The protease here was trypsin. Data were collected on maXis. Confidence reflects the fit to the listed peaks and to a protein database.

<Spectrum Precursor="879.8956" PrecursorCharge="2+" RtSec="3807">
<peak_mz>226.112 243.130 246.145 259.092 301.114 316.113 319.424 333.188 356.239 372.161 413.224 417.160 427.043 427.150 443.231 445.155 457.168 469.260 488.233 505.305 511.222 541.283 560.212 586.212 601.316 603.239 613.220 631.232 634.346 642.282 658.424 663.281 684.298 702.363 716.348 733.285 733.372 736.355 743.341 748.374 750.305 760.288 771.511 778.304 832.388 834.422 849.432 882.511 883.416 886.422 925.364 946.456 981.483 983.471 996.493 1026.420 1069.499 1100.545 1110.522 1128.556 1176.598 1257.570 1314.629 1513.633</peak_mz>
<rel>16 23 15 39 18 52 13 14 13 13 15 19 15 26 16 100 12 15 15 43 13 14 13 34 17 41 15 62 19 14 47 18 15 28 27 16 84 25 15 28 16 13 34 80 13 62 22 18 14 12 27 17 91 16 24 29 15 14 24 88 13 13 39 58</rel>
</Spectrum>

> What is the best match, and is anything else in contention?
DAEEWFFTKTEELN
Estimated confidence: almost certain, 99%

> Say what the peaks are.
b4 445.155, y8 981.483, y9 1128.556, y6 733.372, b6 778.304, y7 834.422, b5 631.232, b12 1513.633, b3 316.113, a5 603.239, int(EE) 259.092, y10 1314.629, b8 1026.420, b7 925.364, y6-NH3 716.348, b4-H2O 427.150, a4 417.160, a6 750.305, int(KTEE) 488.233, b11-NH3²⁺ 684.298, b5-H2O 613.220, y2 246.145, b6-H2O 760.288